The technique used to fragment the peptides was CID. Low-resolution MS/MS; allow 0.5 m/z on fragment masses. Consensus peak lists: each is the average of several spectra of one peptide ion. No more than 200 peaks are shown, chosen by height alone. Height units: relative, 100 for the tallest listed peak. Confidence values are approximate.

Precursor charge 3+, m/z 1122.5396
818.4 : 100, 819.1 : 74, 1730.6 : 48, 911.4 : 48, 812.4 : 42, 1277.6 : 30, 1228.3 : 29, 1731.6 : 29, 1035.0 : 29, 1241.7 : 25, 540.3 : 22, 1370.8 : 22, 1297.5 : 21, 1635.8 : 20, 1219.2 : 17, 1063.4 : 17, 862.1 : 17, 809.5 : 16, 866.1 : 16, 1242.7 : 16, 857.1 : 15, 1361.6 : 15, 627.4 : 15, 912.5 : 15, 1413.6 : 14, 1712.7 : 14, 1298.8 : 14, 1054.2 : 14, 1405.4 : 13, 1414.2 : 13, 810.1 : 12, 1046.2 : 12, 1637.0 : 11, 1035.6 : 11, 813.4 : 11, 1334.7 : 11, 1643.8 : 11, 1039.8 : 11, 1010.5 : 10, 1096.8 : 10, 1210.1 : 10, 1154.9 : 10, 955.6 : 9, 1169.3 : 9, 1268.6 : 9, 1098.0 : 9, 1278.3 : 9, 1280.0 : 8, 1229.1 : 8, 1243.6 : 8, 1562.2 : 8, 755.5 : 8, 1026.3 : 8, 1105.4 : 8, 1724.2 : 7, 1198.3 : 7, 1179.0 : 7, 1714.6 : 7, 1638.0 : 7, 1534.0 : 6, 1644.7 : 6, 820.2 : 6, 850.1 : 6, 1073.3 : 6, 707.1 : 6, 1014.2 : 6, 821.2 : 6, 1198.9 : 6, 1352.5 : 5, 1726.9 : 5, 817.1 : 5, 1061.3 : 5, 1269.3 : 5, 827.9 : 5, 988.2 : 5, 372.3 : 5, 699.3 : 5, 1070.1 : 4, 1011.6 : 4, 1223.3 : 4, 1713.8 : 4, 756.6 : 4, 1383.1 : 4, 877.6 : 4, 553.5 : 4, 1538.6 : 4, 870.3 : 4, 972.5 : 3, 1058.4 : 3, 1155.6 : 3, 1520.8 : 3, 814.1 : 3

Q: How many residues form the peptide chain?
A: The peptide is 33 residues long.

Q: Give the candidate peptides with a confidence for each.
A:
1) IFTAHEPGC[Carbamidomethyl]NAVC[Carbamidomethyl]WSPPSLSGSVVGQSPAAGPK (very strong)

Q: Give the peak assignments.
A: 372.3 y4; 540.3 y6; 627.4 y7; 699.3 b6; 755.5 y8; 756.6 y8+i; 809.5 y18-H2O^2; 812.4 y9; 813.4 y9+i; 818.4 y18^2; 862.1 y19^2; 866.1 b15^2; 911.4 y10; 912.5 y10+i; 1010.5 y11; 1011.6 y11+i; 1035.0 y21^2; 1054.2 b19-H2O^2; 1063.4 b19^2; 1198.3 b11; 1219.2 b23-H2O^2; 1228.3 b23^2; 1241.7 y14; 1242.7 y14+i; 1268.6 b24-H2O^2; 1277.6 b24^2; 1297.5 b12; 1413.6 b27^2; 1520.8 y17-H2O; 1538.6 y17; 1562.2 b31^2; 1635.8 y18; 1637.0 y18+i; 1643.8 b14; 1644.7 b14+i; 1712.7 b15-H2O; 1713.8 b15-H2O+i; 1730.6 b15; 1731.6 b15+i